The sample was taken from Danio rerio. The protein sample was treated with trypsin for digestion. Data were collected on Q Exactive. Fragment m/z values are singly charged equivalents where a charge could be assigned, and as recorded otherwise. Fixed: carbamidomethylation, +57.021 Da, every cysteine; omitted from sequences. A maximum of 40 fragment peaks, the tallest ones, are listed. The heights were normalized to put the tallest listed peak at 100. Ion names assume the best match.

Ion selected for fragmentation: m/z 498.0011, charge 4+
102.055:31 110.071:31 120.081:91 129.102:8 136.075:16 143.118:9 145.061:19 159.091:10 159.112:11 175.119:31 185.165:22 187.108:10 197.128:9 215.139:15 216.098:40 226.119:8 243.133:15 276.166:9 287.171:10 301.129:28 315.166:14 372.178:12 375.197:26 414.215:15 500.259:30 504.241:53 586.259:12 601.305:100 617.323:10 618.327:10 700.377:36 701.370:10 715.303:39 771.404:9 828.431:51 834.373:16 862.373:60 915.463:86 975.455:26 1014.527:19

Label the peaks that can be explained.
[(102.06, "imm(E)"), (110.07, "imm(H)"), (120.08, "imm(F)"), (136.08, "imm(Y)"), (145.06, "int SG"), (159.11, "int VS-28"), (175.12, "y(1)"), (187.11, "int VS"), (216.10, "int SGA"), (276.17, "y(2)"), (301.13, "b(2)"), (315.17, "int VSGA"), (414.22, "b(3)"), (500.26, "y(4)"), (586.26, "b(5)"), (601.31, "y(5)"), (700.38, "y(6)"), (715.30, "b(6)"), (771.40, "y(7)"), (828.43, "y(8)"), (834.37, "a(7)"), (862.37, "b(7)"), (915.46, "y(9)"), (975.46, "b(8)"), (1014.53, "y(10)")]

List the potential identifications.
YHIGDEFLVSGAVTSHTR
How sure: 0.99
Other candidates: nothing close

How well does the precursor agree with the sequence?
The error is +0.1 ppm relative to the theoretical m/z of 498.0011.

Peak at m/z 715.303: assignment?
m/z 715.303 is due to b(6), that is, the first 6 residues (YHIGDE), charge 1+.